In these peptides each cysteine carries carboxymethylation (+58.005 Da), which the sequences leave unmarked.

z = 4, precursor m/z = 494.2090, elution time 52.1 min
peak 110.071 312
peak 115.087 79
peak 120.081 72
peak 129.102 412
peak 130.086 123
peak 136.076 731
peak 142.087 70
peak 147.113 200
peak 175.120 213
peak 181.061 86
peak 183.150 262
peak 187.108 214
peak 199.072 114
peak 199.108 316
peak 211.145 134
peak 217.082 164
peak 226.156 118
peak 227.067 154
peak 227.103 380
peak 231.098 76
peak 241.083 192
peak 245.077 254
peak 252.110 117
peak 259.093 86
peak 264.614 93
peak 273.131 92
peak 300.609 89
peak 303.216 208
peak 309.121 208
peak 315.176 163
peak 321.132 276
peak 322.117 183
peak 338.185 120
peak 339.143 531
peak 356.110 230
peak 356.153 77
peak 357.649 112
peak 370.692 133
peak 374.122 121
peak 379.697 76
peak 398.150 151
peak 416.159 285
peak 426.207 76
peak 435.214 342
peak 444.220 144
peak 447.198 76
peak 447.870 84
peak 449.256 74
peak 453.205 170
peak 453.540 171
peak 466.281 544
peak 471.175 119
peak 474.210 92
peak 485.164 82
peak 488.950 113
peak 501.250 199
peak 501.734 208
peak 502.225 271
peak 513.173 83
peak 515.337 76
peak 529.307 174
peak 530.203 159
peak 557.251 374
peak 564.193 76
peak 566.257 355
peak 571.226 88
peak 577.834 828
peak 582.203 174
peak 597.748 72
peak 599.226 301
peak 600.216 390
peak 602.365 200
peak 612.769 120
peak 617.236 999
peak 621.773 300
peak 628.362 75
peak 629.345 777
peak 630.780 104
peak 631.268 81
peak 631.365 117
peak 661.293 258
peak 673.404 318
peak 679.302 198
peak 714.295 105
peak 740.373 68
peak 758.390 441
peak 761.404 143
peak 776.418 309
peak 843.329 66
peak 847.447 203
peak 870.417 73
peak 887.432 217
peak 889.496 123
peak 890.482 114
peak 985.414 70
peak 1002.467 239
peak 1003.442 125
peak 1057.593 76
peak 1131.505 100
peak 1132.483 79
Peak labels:
* 147.113 = y1
* 303.216 = y2
* 466.281 = y3
* 629.345 = y4
* 315.176 = y4++
* 758.390 = y5
* 379.697 = y5++
* 887.432 = y6
* 444.220 = y6++
* 1002.467 = y7
* 501.734 = y7++
* 1131.505 = y8
* 566.257 = y8++
* 630.780 = y9++
* 679.302 = y10++
* 453.205 = y10+++
* 339.143 = b3
* 617.236 = b5
* 309.121 = b5++
* 714.295 = b6
* 357.649 = b6++
* 843.329 = b7
* 129.102 = y1-H2O
* 130.086 = y1-NH3
* 449.256 = y3-NH3
* 740.373 = y5-H2O
* 370.692 = y5-H2O++
* 435.214 = y6-H2O++
* 557.251 = y8-H2O++
* 621.773 = y9-H2O++
* 321.132 = b3-H2O
* 322.117 = b3-NH3
* 599.226 = b5-H2O
* 600.216 = b5-NH3
* 300.609 = b5-NH3++
* 199.108 = internal PE-CO
* 217.082 = internal ED-CO
* 227.067 = internal ED-H2O
* 227.103 = internal PE
* 231.098 = internal EE-CO
* 241.083 = internal EE-H2O
* 245.077 = internal ED
* 252.110 = internal NH
* 259.093 = internal EE
* 356.110 = internal EED-H2O
* 374.122 = internal EED
* 416.159 = internal HYD
* 471.175 = internal DPEE
* 530.203 = internal NHYD
* 110.071 = imm H
* 136.076 = imm Y
* 453.540 = y10+++ iso1
Possible peptides:
- SNHYDPEEDEEYYRK - firm, 99%
Mass error: -0.3 ppm
Cleavages seen: 11 of 14
Protein's organism: Homo sapiens

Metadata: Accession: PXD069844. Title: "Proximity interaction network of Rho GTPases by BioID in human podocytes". The sample under study is from Homo sapiens. Conditions of this sample: material: immortalized podocytes, streptavidin pulldown; treatment: BioID bait Cdc42; genotype: wild type. Cleaved with trypsin. The peptides were measured on Orbitrap Fusion.